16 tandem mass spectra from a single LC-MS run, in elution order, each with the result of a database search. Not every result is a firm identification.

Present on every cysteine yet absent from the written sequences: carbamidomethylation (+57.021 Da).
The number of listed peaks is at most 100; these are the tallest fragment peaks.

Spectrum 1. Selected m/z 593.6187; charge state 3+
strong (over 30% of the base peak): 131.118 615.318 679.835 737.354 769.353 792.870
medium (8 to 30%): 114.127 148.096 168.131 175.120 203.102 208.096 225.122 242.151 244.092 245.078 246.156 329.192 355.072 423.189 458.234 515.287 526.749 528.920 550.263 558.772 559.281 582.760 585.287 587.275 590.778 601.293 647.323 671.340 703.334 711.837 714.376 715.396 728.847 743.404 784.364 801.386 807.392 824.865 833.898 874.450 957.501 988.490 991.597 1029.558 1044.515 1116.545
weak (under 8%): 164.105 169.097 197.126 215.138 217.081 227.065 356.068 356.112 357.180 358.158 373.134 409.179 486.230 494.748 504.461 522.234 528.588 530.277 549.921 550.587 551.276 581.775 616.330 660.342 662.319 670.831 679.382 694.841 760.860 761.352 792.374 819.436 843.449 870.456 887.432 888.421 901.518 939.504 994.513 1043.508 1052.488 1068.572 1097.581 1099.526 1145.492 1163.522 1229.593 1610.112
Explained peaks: y1 at 175.12, b2-NH3 at 225.12, b2 at 242.15, y2 at 246.16, y3-CH4SO at 329.19, b3 at 357.18, int(QDE) at 373.13, y4-CH4SO at 458.23, y8-CH4SO²⁺ at 494.75, y4 at 522.23, y8²⁺ at 526.75, int(QNMK[Dimethyl]) at 530.28, y9-H2O²⁺ at 581.78, y9²⁺ at 590.78, y10-CH4SO²⁺ at 615.32, y10²⁺ at 647.32, y11-NH3²⁺ at 703.33, y11²⁺ at 711.84, y12-CH4SO²⁺ at 737.35, y6-CH4SO at 743.40, y12²⁺ at 769.35, y6 at 807.39, y13-NH3²⁺ at 824.87, y7-CH4SO at 874.45, y8-CH4SO at 988.49, y8 at 1052.49, y9-CH4SO at 1116.55, y9-NH3 at 1163.52
Putative IDs: {"LQDEIQNMK[Dimethyl]EEM[Oxidation]AR": "strong"}
Elemental formula: C72H123N21O27S2; Monoisotopic mass: 1777.8339 Da; Order taken from the database: L1-Q2, N7-M8, K9-E10, E11-M12

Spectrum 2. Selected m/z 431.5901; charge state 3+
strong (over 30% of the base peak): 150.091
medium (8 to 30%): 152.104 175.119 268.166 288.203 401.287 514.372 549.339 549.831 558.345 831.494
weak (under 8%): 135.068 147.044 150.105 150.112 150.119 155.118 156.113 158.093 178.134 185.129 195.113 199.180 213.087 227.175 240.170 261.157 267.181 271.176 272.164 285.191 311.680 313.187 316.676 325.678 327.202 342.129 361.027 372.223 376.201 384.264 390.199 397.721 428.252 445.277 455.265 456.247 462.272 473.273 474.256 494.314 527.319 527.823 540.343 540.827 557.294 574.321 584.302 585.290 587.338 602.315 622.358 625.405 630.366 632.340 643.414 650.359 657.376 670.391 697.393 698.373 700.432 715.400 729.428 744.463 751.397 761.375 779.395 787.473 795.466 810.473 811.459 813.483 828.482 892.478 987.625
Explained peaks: y1-NH3 at 158.09, y1 at 175.12, y2-NH3 at 271.18, y2 at 288.20, b5-H2O²⁺ at 316.68, b5²⁺ at 325.68, y3-NH3 at 384.26, b6²⁺ at 390.20, y3 at 401.29, b3 at 462.27, y4 at 514.37, y5-H2O at 625.41, b5-H2O at 632.34, y5 at 643.41, y6 at 744.46, a6 at 751.40, b6 at 779.40, y7-H2O at 813.48, y7 at 831.49, b7 at 892.48
Putative IDs: {"YQK[Trimethyl]STELLIR": "strong"}
Elemental formula: C59H101N15O17; Monoisotopic mass: 1291.7500 Da; Order taken from the database: Y1-K3

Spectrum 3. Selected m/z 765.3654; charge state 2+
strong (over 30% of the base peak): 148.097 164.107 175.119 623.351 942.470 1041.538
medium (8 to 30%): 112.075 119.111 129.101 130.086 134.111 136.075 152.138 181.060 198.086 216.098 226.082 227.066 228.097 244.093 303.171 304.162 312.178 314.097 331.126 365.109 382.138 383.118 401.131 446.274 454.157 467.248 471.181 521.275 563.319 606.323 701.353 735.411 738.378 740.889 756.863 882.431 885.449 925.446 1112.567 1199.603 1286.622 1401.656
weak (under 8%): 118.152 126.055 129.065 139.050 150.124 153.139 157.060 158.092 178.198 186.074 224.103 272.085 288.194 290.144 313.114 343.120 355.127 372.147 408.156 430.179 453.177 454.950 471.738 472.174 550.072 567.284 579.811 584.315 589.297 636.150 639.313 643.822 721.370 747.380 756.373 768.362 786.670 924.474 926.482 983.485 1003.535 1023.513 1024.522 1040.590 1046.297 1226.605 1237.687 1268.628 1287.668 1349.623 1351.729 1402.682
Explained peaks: Y immonium at 136.08, y1-NH3 at 158.09, y1 at 175.12, a2 at 216.10, b2-H2O at 226.08, b2-NH3 at 227.07, b2 at 244.09, y2 at 304.16, b3-H2O at 313.11, b3-NH3 at 314.10, b3 at 331.13, b4-NH3 at 401.13, b5-H2O at 471.18, y7²⁺ at 471.74, y8²⁺ at 521.28, y4-NH3 at 606.32, y4 at 623.35, y11²⁺ at 643.82, y5 at 738.38, y6 at 885.45, y7-NH3 at 925.45, y7 at 942.47, y8-NH3 at 1024.52, y8 at 1041.54, y9 at 1112.57, y10 at 1199.60, y11-H2O at 1268.63, y12 at 1401.66
Putative IDs: {"QDSSAVGFDYK[Dimethyl]ER": "strong"}
Elemental formula: C66H100N18O24; Monoisotopic mass: 1528.7158 Da; Order taken from the database: Y10-K11

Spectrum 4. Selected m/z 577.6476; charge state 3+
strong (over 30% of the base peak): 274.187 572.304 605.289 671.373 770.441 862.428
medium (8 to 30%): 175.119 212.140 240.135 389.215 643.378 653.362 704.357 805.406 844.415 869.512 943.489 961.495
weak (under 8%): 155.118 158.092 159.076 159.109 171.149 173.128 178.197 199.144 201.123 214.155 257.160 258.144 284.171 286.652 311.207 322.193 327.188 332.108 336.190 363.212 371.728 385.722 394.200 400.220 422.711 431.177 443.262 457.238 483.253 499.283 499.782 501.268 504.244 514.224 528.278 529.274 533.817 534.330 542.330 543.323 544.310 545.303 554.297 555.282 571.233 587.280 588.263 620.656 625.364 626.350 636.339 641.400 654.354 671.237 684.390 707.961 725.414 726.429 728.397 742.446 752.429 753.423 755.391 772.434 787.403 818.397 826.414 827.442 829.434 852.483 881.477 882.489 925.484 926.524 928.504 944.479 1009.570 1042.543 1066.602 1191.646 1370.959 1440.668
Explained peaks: y1-NH3 at 158.09, int(GT) at 159.08, int(VV-CO) at 171.15, int(TV-CO) at 173.13, y1 at 175.12, int(VV) at 199.14, int(TV) at 201.12, int(VGT-H2O) at 240.14, y2-NH3 at 257.16, int(VGT) at 258.14, y2 at 274.19, b5²⁺ at 286.65, b6-H2O²⁺ at 327.19, int(TDD) at 332.11, b6²⁺ at 336.19, b7²⁺ at 385.72, y3 at 389.22, y7-H2O²⁺ at 394.20, b3 at 400.22, y8-H2O²⁺ at 422.71, int(VTDD) at 431.18, int(NK[Dimethyl]TA) at 443.26, b4-H2O at 483.25, b4 at 501.27, y4 at 504.24, a5 at 544.31, b5-H2O at 554.30, b5-NH3 at 555.28, b5 at 572.30, y5-H2O at 587.28, y5-NH3 at 588.26, y5 at 605.29, a6 at 643.38, b6-H2O at 653.36, b6 at 671.37, y6 at 704.36, a7 at 742.45, b7-H2O at 752.43, b7 at 770.44, y7 at 805.41, y8-H2O at 844.42, b8-NH3 at 852.48, y8 at 862.43, b8 at 869.51, b9 at 926.52, y9-H2O at 943.49, y9 at 961.50, b10-H2O at 1009.57, y10-H2O at 1042.54
Putative IDs: {"ENK[Dimethyl]TAVVVGTVTDDVR": "strong"}
Elemental formula: C73H127N21O27; Monoisotopic mass: 1729.9210 Da; Order taken from the database: E1-K3

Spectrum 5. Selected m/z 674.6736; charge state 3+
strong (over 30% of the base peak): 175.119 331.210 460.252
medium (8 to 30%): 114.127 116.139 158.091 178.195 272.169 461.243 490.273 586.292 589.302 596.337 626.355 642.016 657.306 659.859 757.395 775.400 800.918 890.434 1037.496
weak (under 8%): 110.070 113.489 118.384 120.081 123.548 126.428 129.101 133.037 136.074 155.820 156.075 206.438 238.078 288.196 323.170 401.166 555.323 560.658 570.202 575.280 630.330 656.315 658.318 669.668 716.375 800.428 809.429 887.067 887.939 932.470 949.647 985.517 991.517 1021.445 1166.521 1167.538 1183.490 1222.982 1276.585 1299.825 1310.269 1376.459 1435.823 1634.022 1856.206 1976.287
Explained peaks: F immonium at 120.08, y1-NH3 at 158.09, y1 at 175.12, y4 at 461.24, b5 at 555.32, y5 at 589.30, b6 at 626.36, b7 at 757.40, y7 at 775.40, y8 at 890.43, b9 at 985.52, y9 at 1037.50, y10 at 1166.52
Putative IDs: {"K[Dimethyl]NGVQAMVEFDSVQSAQR": "weak"}

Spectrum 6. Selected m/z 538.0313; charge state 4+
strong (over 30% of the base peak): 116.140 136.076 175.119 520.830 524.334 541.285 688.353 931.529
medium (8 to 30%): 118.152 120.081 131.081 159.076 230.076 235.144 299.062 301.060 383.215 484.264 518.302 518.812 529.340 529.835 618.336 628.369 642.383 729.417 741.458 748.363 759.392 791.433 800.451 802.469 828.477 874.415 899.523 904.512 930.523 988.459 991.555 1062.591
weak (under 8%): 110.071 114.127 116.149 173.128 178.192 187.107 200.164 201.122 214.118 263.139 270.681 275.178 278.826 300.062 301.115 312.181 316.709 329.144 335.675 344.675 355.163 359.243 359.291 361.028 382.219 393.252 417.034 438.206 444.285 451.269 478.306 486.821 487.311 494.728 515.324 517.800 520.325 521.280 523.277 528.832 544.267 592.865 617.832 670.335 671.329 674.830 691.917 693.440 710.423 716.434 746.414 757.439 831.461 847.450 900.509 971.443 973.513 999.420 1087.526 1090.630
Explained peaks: H immonium at 110.07, F immonium at 120.08, a2 at 131.08, Y immonium at 136.08, b2 at 159.08, y1 at 175.12, int(NDA) at 301.12, y2 at 312.18, int(VND) at 329.14, y6-H2O²⁺ at 335.68, y6²⁺ at 344.68, y3 at 383.22, int(SLSK[Dimethyl]) at 444.29, y4 at 484.26, y9²⁺ at 494.73, b5 at 515.32, y5-H2O at 523.28, y5 at 541.29, y10²⁺ at 544.27, y6-H2O at 670.34, y6-NH3 at 671.33, y6 at 688.35, y7 at 759.39, b8 at 800.45, y8 at 874.42, b9 at 899.52, y9-NH3 at 971.44, y9 at 988.46, b10 at 1062.59, y10 at 1087.53
Putative IDs: {"ASLSK[Dimethyl]LGDVYVNDAFGTAHR": "moderate"}

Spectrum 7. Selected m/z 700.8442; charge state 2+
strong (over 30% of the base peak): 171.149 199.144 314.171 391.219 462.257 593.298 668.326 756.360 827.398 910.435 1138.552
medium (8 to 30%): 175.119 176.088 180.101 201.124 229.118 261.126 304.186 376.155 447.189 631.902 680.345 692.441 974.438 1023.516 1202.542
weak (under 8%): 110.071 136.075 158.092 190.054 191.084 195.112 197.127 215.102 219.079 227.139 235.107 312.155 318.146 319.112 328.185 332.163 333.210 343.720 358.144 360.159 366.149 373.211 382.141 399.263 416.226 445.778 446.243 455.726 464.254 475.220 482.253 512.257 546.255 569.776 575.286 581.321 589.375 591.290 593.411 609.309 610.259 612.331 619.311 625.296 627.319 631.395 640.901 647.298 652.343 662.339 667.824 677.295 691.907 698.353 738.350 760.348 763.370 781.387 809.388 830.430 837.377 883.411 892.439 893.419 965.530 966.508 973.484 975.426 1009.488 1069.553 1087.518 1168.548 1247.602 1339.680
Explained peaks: Y immonium at 136.08, a2 at 171.15, int(M[Oxidation]A-CO) at 191.08, b2 at 199.14, int(DL-CO) at 201.12, int(VD) at 215.10, int(M[Oxidation]A) at 219.08, int(DL) at 229.12, int(AY) at 235.11, int(LM[Oxidation]) at 261.13, y2 at 304.19, b3 at 314.17, int(VDL) at 328.19, int(LM[Oxidation]A) at 332.16, int(AYM) at 366.15, y3-H2O at 373.21, int(DLM[Oxidation]) at 376.16, int(M[Oxidation]AY) at 382.14, y3 at 391.22, int(MASK[Dimethyl]) at 446.24, int(DLM[Oxidation]A) at 447.19, y4 at 462.26, int(VDLM[Oxidation]) at 475.22, y5-H2O at 575.29, y5 at 593.30, b11²⁺ at 627.32, y6-H2O at 738.35, y6 at 756.36, y7-H2O at 809.39, y7 at 827.40, y8-CH4SO at 910.44, y8 at 974.44, y9-CH4SO at 1023.52, y9 at 1087.52, y10-CH4SO at 1138.55, y10 at 1202.54
Putative IDs: {"VVDLM[Oxidation]AYMASK[Dimethyl]E": "moderate"}

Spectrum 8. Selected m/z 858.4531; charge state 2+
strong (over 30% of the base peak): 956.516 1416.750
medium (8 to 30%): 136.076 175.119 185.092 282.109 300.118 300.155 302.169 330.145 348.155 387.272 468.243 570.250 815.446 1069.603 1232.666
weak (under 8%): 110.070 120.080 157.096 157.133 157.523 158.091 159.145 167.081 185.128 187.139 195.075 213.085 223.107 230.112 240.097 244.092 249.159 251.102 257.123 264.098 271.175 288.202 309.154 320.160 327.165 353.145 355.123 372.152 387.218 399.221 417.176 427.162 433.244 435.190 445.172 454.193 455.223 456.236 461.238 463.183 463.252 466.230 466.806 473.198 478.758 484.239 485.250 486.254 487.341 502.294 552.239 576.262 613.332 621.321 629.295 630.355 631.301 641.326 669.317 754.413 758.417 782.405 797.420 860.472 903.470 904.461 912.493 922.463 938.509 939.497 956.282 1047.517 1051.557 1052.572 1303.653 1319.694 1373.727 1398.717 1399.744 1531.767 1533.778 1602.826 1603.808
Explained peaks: none
Putative IDs: no confident match

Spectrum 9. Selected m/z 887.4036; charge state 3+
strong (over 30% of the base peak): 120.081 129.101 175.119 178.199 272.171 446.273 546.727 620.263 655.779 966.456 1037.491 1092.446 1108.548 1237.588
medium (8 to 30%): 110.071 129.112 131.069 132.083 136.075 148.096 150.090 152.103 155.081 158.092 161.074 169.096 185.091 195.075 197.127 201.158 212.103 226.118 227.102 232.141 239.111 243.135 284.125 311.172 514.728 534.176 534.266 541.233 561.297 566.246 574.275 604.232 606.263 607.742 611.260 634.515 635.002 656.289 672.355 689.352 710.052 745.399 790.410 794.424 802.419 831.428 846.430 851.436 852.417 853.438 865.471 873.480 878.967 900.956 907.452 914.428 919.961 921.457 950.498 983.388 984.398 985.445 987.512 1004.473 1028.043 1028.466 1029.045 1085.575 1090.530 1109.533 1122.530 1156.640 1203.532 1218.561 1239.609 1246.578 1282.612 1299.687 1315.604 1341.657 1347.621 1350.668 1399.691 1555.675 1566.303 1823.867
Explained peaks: F immonium at 120.08, R immonium at 129.11, Y immonium at 136.08, y1-NH3 at 158.09, y1 at 175.12, b2-CH4SO at 212.10, y2 at 232.14, y4 at 446.27, b8²⁺ at 546.73, y5 at 561.30, b9-H2O²⁺ at 611.26, b9²⁺ at 620.26, b10²⁺ at 655.78, y6 at 689.35, y7 at 852.42, y8 at 966.46, y9 at 1037.49, y10-H2O at 1090.53, b8 at 1092.45, y10 at 1108.55, y11 at 1237.59, y12 at 1350.67
Putative IDs: {"QM[Oxidation]RE[Methyl]ME[Methyl]ENFALEAANYQDTIGR": "very weak", "QM[Oxidation]RE[Methyl]MEE[Methyl]NFALEAANYQDTIGR": "very weak", "QM[Oxidation]REME[Methyl]E[Methyl]NFALEAANYQDTIGR": "very weak", "QMR[Methyl]E[Methyl]M[Oxidation]EENFALEAANYQDTIGR": "very weak"}
Localization is not certain.

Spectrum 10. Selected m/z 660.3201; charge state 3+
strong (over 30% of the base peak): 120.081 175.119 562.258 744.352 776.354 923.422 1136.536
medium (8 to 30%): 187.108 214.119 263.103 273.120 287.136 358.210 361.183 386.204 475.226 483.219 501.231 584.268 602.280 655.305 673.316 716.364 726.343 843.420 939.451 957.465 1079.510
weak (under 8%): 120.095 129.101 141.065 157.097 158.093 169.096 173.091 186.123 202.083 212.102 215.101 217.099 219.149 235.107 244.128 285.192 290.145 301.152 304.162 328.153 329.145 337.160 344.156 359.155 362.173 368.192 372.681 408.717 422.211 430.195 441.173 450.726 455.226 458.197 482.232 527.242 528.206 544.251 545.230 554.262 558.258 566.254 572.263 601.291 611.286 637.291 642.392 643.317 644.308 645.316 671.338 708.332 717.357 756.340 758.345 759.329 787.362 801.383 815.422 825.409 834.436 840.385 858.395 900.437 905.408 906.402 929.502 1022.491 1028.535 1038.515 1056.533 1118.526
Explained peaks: none
Putative IDs: no confident match

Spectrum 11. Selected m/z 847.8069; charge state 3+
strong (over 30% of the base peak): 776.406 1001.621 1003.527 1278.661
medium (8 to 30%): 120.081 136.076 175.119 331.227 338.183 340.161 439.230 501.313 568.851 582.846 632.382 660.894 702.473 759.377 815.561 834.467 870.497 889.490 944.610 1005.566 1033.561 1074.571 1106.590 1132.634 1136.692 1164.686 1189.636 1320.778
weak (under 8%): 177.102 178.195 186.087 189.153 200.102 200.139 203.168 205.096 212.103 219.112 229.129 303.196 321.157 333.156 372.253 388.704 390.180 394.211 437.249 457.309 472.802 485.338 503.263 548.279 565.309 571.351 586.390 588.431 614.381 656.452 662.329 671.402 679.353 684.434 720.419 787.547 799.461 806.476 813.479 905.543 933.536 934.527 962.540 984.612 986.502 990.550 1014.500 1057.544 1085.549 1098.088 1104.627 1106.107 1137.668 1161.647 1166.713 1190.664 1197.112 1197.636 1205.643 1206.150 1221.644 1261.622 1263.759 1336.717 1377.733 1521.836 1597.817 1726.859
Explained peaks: F immonium at 120.08, Y immonium at 136.08, y1 at 175.12, int(GF-CO) at 177.10, int(AN) at 186.09, int(AQ) at 200.10, b2 at 203.17, int(GF) at 205.10, int(PN) at 212.10, int(FA) at 219.11, y2-NH3 at 321.16, b3 at 331.23, int(FAN) at 333.16, y2 at 338.18, int(PNQ) at 340.16, int(PK[Dimethyl:2H(4)]N) at 372.25, y6²⁺ at 388.70, int(GFAN) at 390.18, y3 at 437.25, int(NLPN) at 439.23, int(AQPK[Dimethyl:2H(4)]) at 457.31, b8²⁺ at 472.80, int(PK[Dimethyl:2H(4)]NL) at 485.34, b9²⁺ at 501.31, y4-NH3 at 548.28, y4 at 565.31, b10²⁺ at 582.85, b5 at 588.43, int(PK[Dimethyl:2H(4)]NLE) at 614.38, b11²⁺ at 632.38, b12²⁺ at 660.89, y5-NH3 at 662.33, int(PK[Dimethyl:2H(4)]NLEG) at 671.40, y5 at 679.35, b6 at 702.47, y6-NH3 at 759.38, y6 at 776.41, b7 at 815.56, y7 at 889.49, b8 at 944.61, b9-NH3 at 984.61, y8-NH3 at 986.50, b9 at 1001.62, y8 at 1003.53, y9-NH3 at 1057.54, y9 at 1074.57, y19²⁺ at 1106.11, a10 at 1136.69, b10 at 1164.69, y21²⁺ at 1205.64, y21²⁺ iso1 at 1206.15, y10 at 1221.64, y11-NH3 at 1261.62, b11 at 1263.76, y11 at 1278.66, b12 at 1320.78, y12 at 1377.73, b14-NH3 at 1521.84, y14 at 1597.82, y15 at 1726.86
Putative IDs: {"[Dimethyl:2H(4)]-VAQPK[Dimethyl:2H(4)]NLEGYVGFANLPNQVYR": "strong"}
Elemental formula: C117H173[2H]8N31O32; Monoisotopic mass: 2540.3991 Da; Order taken from the database: P4-K5

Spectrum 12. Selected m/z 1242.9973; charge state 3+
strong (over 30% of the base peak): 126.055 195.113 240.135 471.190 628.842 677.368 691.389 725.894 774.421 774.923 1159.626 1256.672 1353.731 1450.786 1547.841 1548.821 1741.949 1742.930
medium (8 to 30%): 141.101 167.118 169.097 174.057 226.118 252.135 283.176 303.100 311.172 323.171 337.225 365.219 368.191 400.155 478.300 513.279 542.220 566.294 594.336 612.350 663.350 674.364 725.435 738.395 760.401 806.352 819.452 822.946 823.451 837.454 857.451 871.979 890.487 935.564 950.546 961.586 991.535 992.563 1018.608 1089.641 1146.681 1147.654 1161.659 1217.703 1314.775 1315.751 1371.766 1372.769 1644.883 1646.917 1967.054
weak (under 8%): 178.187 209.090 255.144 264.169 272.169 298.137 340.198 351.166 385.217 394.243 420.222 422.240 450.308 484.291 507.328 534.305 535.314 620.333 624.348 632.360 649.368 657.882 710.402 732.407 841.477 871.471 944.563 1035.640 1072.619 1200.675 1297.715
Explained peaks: int(PA-CO) at 141.10, int(PP-CO) at 167.12, int(PA) at 169.10, int(PP) at 195.11, int(QP) at 226.12, int(PAA) at 240.14, int(PGP) at 252.14, y2-NH3 at 255.14, y2 at 272.17, int(PAAA) at 311.17, int(PQP) at 323.17, int(PGPL) at 365.22, int(PAAAG) at 368.19, int(NNK[Dimethyl]) at 385.22, int(PQPP) at 420.22, int(PGPLI) at 478.30, int(VNNK[Dimethyl]) at 484.29, int(NNK[Dimethyl]Q) at 513.28, int(PPATAQ) at 566.29, y6 at 594.34, y13-NH3²⁺ at 620.33, y13²⁺ at 628.84, y7-NH3 at 674.36, y14²⁺ at 677.37, y7 at 691.39, y15²⁺ at 725.89, y16²⁺ at 774.42, y16²⁺ iso1 at 774.92, y8 at 819.45, y17²⁺ at 822.95, y18²⁺ at 871.47, b17-H2O²⁺ at 871.98, y9 at 890.49, y10 at 991.54, y12 at 1159.63, y13 at 1256.67, y14 at 1353.73, y15 at 1450.79, y16 at 1547.84, y17 at 1644.88, y18 at 1741.95, b17-H2O at 1742.93, y20 at 1967.05
Putative IDs: {"[Dimethyl]-M[Oxidation]EPAAAGPGPLIVNNK[Dimethyl]QPQPPPPPPPATAQPPPGAPR": "weak"}

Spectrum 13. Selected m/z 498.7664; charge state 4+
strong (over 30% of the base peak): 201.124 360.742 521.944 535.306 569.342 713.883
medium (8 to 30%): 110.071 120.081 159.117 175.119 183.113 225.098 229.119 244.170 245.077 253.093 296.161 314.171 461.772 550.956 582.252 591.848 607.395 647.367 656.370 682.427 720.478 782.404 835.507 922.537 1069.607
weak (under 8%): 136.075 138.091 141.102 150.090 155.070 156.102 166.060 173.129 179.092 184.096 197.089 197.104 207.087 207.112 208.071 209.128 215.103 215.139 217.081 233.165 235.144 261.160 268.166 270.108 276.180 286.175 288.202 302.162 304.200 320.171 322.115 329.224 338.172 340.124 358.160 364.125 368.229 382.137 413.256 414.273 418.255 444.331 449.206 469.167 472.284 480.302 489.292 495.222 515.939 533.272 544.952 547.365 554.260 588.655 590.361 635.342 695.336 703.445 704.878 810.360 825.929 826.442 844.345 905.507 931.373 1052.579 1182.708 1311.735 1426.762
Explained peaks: H immonium at 110.07, F immonium at 120.08, Y immonium at 136.08, y1 at 175.12, int(SH-CO) at 197.10, a2 at 201.12, int(SH-H2O) at 207.09, int(DE-CO) at 217.08, int(SH) at 225.10, b2 at 229.12, int(LF-CO) at 233.17, int(DE) at 245.08, int(HD) at 253.09, int(LF) at 261.16, y2 at 288.20, y4²⁺ at 304.20, int(SHD-H2O) at 322.12, int(SHD) at 340.12, int(DEL) at 358.16, y5²⁺ at 360.74, int(HDE-H2O) at 364.13, int(HDE) at 382.14, y6²⁺ at 418.26, y3 at 444.33, y7²⁺ at 461.77, int(SHDE) at 469.17, int(HDEL) at 495.22, y12³⁺ at 521.94, y8²⁺ at 535.31, y13³⁺ at 550.96, y14³⁺ at 588.66, y4-NH3 at 590.36, y9²⁺ at 591.85, y4 at 607.40, y10-H2O²⁺ at 647.37, y10²⁺ at 656.37, y5-NH3 at 703.45, y11-H2O²⁺ at 704.88, y11²⁺ at 713.88, y5 at 720.48, b7 at 810.36, y13²⁺ at 825.93, y6 at 835.51, y7-NH3 at 905.51, y7 at 922.54, y8-NH3 at 1052.58, y8 at 1069.61, y10 at 1311.74, y11 at 1426.76
Putative IDs: {"DLISHDELFSDIYK[Dimethyl]IR": "strong"}
Elemental formula: C91H142N22O28; Monoisotopic mass: 1991.0364 Da; Order taken from the database: D1-L2

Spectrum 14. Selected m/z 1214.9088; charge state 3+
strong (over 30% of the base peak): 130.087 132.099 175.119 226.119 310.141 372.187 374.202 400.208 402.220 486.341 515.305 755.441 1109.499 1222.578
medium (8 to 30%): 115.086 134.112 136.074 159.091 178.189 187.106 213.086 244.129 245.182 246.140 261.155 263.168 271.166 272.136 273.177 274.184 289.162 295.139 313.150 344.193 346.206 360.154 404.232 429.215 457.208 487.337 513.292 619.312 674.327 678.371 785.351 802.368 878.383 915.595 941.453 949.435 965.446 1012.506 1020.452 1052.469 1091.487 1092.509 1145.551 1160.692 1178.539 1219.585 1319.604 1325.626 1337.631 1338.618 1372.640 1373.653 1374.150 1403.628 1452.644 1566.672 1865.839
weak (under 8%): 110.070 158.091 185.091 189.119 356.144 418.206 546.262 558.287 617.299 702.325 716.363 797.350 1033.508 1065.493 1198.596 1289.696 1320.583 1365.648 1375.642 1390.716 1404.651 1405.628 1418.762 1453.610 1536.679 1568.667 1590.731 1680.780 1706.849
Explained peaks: a1 at 134.11, Y immonium at 136.07, y1-NH3 at 158.09, y1 at 175.12, y2 at 274.18, b3 at 404.23, y4 at 486.34, y7 at 755.44, y8 at 915.60, y20²⁺ at 1145.55, y11 at 1160.69, y24²⁺ at 1373.65, y24²⁺ iso1 at 1374.15, y13 at 1418.76
Putative IDs: {"[Dimethyl:2H(4)]-EIELYGCPPDFPEEEEEEEESSAK[Dimethyl:2H(4)]PGDIVVR": "weak"}

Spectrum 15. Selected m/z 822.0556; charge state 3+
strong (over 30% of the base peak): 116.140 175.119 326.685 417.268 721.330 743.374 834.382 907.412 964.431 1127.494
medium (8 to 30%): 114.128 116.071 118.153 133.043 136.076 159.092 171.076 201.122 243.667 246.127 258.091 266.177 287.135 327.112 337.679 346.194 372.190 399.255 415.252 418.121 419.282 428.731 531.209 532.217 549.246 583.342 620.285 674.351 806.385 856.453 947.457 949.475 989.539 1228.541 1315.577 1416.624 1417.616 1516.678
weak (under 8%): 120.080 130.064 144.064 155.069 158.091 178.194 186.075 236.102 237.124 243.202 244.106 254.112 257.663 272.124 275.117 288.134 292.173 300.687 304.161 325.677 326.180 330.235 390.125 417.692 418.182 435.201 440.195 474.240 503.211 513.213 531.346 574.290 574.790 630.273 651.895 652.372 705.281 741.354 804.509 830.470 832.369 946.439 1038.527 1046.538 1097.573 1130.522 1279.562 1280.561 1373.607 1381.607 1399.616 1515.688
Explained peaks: a1 at 118.15, C(cam) immonium at 133.04, Y immonium at 136.08, y1-NH3 at 158.09, W immonium at 159.09, y1 at 175.12, int(SSP-H2O) at 254.11, int(SSP) at 272.12, y2-NH3 at 287.14, y2 at 304.16, int(PCC) at 418.12, b4 at 419.28, y3 at 435.20, int(CIVT) at 474.24, int(PCCI) at 531.21, y4-NH3 at 532.22, y4 at 549.25, y5 at 620.29, int(PCCIV) at 630.27, y6 at 721.33, y14-NH3²⁺ at 806.39, y7 at 907.41, b8 at 949.48, y8 at 964.43, y9 at 1127.49, y10 at 1228.54, y11 at 1315.58, y12 at 1416.62, y12 iso1 at 1417.62, y13 at 1515.69
Putative IDs: {"[Dimethyl:2H(4)]-LVSSPCCIVTSTYGWTANMER": "strong"}
Elemental formula: C105H162[2H]4N28O34S3; Monoisotopic mass: 2463.1534 Da; Order taken from the database: L1-S4, P5-I8

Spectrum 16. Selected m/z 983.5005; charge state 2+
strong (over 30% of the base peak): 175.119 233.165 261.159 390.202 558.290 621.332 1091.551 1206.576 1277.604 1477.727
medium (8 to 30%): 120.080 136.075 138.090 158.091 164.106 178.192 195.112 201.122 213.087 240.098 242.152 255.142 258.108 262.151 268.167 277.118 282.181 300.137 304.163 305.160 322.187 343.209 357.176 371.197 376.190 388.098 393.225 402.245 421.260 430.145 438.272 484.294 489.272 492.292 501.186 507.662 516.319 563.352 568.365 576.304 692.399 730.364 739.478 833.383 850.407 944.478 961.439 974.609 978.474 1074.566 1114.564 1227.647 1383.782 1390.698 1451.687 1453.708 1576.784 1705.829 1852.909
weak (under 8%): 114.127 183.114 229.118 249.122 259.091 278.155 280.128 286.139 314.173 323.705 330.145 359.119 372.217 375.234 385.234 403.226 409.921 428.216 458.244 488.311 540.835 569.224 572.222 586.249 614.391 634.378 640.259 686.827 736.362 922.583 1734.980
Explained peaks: none
Putative IDs: unassigned

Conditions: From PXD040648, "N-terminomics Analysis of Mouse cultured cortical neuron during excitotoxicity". The biological source of the sample is Mus musculus. The study asks which neuronal proteins are proteolytically processed during glutamate-induced excitotoxicity, using N-terminomics (TAILS) on cultured mouse cortical neurons. Untreated neurons and neurons treated with 100 µM glutamate, with or without 20 µM calpeptin, for 30 or 240 min were differentially dimethyl-labelled and combined 1:1, in three biological replicates. These runs appear to be fractions of a calpeptin plus glutamate, 240 min, replicate 3 mix. The peptides result from digestion with trypsin. Instrument: LTQ Orbitrap; fragmentation: HCD.